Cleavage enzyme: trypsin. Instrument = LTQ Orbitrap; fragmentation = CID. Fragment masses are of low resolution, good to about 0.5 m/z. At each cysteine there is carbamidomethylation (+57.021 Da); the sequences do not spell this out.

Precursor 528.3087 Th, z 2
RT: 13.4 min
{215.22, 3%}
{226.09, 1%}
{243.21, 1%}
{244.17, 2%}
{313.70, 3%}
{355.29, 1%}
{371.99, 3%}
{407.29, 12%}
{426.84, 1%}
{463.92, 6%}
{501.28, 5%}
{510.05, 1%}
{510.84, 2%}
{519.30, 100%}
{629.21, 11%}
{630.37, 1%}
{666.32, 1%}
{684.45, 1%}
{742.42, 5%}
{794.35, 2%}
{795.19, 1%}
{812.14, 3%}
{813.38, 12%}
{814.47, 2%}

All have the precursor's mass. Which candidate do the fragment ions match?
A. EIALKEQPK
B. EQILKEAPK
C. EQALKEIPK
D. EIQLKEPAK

A, which is EIALKEQPK. Matched b and y ion counts: 13 for A, 3 for B, 4 for C and 4 for D.

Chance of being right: 99%
Ion assignments:
| m/z | ion |
|---|---|
| 215.22 | a2 |
| 371.99 | y3 |
| 407.29 | y7++ |
| 463.92 | y8++ |
| 501.28 | y4 |
| 519.30 | precursor-H2O++ |
| 629.21 | y5 |
| 630.37 | y5 isotope |
| 742.42 | y6 |
| 794.35 | b7-H2O |
| 795.19 | b7-H2O isotope |
| 812.14 | b7 |
| 813.38 | y7 |
| 814.47 | y7 isotope |